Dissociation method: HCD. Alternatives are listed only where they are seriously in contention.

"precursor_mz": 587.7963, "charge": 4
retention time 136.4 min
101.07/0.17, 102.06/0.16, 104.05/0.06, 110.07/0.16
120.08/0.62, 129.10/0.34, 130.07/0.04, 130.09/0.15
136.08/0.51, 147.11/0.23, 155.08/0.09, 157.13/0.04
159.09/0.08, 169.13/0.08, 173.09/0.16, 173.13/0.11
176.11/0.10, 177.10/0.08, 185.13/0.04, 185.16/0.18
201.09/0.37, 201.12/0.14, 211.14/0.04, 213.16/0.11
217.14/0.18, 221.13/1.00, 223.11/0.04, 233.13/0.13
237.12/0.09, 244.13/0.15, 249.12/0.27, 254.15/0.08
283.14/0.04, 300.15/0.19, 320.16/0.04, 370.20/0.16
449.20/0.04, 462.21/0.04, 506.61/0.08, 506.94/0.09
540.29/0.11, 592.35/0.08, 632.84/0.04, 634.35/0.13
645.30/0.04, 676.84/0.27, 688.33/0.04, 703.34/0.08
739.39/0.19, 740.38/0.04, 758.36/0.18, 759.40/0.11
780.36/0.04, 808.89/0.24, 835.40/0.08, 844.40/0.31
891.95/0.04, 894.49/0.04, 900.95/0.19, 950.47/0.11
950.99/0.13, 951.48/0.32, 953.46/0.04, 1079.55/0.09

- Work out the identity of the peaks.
  147.11 [y_1] | 739.39 [y_6] | 370.20 [y_6 2+] | 951.48 [y_8] | 1079.55 [y_9] | 540.29 [y_9 2+] | 676.84 [y_12 2+] | 758.36 [y_13 2+] | 808.89 [y_14 2+] | 844.40 [y_15 2+] | 900.95 [y_16 2+] | 950.47 [y_17 2+] | 249.12 [b_2] | 320.16 [b_3] | 449.20 [b_4] | 129.10 [y_1-H2O] | 130.09 [y_1-NH3] | 835.40 [y_15-H2O 2+] | 891.95 [y_16-H2O 2+] | 221.13 [a_2] | 155.08 [internal-AT-H2O] | 157.13 [internal-LA-CO] | 173.09 [internal-AT] | 185.13 [internal-LA] | 185.16 [internal-VL-CO] | 201.09 [internal-AE] | 213.16 [internal-VL] | 244.13 [internal-DK] | 300.15 [internal-AEV] | 102.06 [Imm-E] | 104.05 [Imm-M] | 120.08 [Imm-F] | 136.08 [Imm-Y]

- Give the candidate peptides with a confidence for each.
  TFAEVLATYGTDKPDTRFGMK, 0.99

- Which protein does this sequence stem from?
  Aspartate--tRNA ligase, mitochondrial (DARS2, Q6PI48), residues 320 to 340.

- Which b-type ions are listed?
  b2, b3 and b4.